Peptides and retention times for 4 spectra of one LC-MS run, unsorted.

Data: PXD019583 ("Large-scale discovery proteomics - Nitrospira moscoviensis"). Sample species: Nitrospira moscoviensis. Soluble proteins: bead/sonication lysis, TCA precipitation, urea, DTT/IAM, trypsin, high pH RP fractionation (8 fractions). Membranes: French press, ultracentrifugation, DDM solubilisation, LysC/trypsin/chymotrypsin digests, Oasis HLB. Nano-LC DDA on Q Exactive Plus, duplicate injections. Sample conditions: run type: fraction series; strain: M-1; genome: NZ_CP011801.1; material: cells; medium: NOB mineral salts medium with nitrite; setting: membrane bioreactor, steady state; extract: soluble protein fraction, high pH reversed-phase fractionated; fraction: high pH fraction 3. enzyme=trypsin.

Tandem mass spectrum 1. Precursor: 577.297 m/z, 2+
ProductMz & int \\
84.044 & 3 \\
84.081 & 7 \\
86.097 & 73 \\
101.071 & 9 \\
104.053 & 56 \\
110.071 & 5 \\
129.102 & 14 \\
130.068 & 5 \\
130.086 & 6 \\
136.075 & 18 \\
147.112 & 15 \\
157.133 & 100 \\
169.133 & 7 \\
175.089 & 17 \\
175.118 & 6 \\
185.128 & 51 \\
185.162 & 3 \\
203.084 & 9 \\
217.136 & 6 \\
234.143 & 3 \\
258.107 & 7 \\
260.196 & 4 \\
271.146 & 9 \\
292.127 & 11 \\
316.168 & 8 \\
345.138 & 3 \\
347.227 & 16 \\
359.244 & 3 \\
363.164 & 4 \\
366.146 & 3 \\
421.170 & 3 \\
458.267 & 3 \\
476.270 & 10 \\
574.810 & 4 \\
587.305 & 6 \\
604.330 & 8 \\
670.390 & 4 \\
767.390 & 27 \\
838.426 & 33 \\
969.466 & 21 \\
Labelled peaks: y1 = 147.112; y2 = 260.196; y3 = 347.227; y4 = 476.270; y5 = 604.330; y6 = 767.390; y7 = 838.426; y8 = 969.466; b2 = 185.128; b3 = 316.168; y1-H2O = 129.102; y1-NH3 = 130.086; y5-NH3 = 587.305; a2 = 157.133; internal MA-CO = 175.089; internal MA = 203.084; internal QE = 258.107; internal YQ = 292.127; internal QES = 345.138; internal AYQ = 363.164; internal MAY = 366.146; internal YQE = 421.170; immonium E-H2O = 84.044; immonium K-NH3 = 84.081; immonium L/I = 86.097; immonium Q = 101.071; immonium M = 104.053; immonium Y = 136.075
Plausible peptides:
  ALMAYQESLK (0.99)
RT: 43.9 min

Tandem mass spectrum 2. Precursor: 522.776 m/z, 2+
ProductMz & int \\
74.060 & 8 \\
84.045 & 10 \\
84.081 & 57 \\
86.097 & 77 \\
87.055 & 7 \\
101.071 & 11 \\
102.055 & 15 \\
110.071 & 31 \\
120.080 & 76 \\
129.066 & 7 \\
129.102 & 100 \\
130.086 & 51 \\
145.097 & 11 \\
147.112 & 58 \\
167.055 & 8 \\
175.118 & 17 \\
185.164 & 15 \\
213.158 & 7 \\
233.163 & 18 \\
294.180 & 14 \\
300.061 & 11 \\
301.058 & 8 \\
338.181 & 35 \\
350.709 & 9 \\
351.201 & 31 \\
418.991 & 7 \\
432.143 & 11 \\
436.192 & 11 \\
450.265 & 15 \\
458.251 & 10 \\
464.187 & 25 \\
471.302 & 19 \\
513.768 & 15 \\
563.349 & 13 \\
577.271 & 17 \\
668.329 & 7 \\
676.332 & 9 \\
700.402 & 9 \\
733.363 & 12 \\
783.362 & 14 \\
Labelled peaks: y1 = 147.112; y2 = 294.180; y3 = 351.201; y4 = 450.265; y5 = 563.349; y6 = 700.402; y6^2 = 350.709; y9^2 = 458.251; y1-H2O = 129.102; y1-NH3 = 130.086; b5-H2O = 464.187; b6-H2O = 577.271; b7-H2O = 676.332; b8-H2O = 733.363; a1 = 102.055; precursor-H2O^2 = 513.768; internal LV-CO = 185.164; internal LV = 213.158; immonium T = 74.060; immonium E-H2O = 84.045; immonium K-NH3 = 84.081; immonium L/I = 86.097; immonium H = 110.071; immonium F = 120.080
Plausible peptides:
  EGGTHLVGFK (0.99)
RT: 23.3 min

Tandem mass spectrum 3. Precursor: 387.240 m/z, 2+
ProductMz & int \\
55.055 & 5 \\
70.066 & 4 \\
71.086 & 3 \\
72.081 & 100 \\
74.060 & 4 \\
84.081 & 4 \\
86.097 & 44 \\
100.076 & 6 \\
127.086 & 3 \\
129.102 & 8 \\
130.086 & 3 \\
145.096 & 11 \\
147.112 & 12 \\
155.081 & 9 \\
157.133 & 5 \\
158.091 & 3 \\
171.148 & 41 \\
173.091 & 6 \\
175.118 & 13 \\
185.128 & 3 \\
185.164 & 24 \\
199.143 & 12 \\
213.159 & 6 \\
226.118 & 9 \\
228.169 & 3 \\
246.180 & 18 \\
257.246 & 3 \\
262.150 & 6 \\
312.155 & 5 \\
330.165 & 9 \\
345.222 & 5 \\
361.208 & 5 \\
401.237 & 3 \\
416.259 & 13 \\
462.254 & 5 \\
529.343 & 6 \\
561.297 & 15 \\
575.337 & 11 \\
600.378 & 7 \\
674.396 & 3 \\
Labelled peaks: y1 = 147.112; y2 = 246.180; y3 = 361.208; y4 = 462.254; y5 = 575.337; b2 = 199.143; y1-H2O = 129.102; y1-NH3 = 130.086; y2-H2O = 228.169; a2 = 171.148; internal VL-CO = 185.164; internal VL = 213.159; internal LTD-H2O = 312.155; internal LTD = 330.165; immonium V = 72.081; immonium T = 74.060; immonium K-NH3 = 84.081; immonium L/I = 86.097
Plausible peptides:
  VVLTDVK (0.99)
RT: 22.1 min

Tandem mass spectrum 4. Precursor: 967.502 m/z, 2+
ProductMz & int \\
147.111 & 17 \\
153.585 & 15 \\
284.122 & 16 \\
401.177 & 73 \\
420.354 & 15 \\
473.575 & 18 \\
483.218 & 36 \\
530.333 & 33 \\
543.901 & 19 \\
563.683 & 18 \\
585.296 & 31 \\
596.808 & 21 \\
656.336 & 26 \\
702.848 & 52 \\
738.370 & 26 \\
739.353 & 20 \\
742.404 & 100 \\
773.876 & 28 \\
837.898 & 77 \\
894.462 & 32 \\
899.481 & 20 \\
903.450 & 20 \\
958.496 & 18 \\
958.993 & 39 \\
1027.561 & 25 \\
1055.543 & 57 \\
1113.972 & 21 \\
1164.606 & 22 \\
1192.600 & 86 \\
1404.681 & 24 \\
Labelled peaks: y1 = 147.111; y5 = 530.333; y7 = 742.404; b3 = 401.177; b5 = 585.296; b6 = 656.336; b10 = 1055.543; b11 = 1192.600; b11^2 = 596.808; b13 = 1404.681; b13^2 = 702.848; b14^2 = 738.370; b15^2 = 773.876; b16^2 = 837.898; b17^2 = 894.462; a11 = 1164.606; precursor-H2O^2 = 958.496; precursor-NH3^2 = 958.993; internal PDA = 284.122; internal PDAAQ = 483.218
Plausible peptides:
  REDAIATGLQHPDAAQLK (0.99)
RT: 39.4 min